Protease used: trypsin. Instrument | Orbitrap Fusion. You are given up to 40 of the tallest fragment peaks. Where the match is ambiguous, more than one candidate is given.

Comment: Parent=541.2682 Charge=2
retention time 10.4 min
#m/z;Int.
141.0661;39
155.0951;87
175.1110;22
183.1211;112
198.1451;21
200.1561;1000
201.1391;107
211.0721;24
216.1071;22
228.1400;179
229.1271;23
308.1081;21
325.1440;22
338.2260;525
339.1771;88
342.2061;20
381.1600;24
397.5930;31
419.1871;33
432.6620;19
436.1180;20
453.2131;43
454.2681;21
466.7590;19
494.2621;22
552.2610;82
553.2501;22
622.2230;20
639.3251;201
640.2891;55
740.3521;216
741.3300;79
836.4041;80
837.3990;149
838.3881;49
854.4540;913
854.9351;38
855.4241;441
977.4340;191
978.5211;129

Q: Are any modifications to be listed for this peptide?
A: No, nothing to report.

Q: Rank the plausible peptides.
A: NINTSVDYR
Posterior probability: 99%

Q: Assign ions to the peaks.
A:
* 740.3521 = y6
* 639.3251 = y5
* 228.1400 = b2
* 837.3990 = y7-NH3
* 552.2610 = y4
* 836.4041 = y7-H2O
* 838.3881 = y7-NH3 M+1
* 453.2131 = y3
* 419.1871 = y7-NH3^2
* 325.1440 = b3-NH3

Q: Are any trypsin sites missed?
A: None present.

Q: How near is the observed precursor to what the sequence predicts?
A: With a calculated m/z of 541.2673, the error comes to +1.7 ppm.